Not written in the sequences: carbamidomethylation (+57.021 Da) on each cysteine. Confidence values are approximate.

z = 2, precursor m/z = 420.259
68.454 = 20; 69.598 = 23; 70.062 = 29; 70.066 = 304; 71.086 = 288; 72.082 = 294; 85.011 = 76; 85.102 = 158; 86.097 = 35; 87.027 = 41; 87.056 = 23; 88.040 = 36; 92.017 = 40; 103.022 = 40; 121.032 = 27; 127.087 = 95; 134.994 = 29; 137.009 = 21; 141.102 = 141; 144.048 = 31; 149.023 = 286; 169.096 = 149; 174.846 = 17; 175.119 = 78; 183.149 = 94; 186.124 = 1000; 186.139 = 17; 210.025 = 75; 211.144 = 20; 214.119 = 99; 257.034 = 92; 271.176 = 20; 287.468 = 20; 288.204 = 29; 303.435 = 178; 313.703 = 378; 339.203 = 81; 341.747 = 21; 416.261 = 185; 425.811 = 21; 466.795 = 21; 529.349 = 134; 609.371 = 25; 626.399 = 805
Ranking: {"NVPLQLR": "secure, 99%"}
Calculated mass: 838.5025 Da
Intensity explained: 64%
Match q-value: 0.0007
Taxon: Drosophila virilis
Observed mass: 838.503 Da
What each peak is:
70.066 → imm. P
72.082 → imm. V
86.097 → imm. L/I
87.056 → a_1
175.119 → y_1
183.149 → internal PL-CO
186.124 → a_2
211.144 → internal PL
214.119 → b_2
271.176 → y_2-NH3
288.204 → y_2
313.703 → y_5²⁺
339.203 → internal PLQ
416.261 → y_3
529.349 → y_4
609.371 → y_5-NH3
626.399 → y_5

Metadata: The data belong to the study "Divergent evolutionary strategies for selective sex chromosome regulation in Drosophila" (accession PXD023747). Sample source (organism): Drosophila virilis. Sample details: treatment: FLAG pull-down of MSL2vir-FLAG; extract: anti-FLAG affinity purification, on-bead tryptic digest. The sample was digested using trypsin. Which instrument and fragmentation? Q Exactive HF and HCD.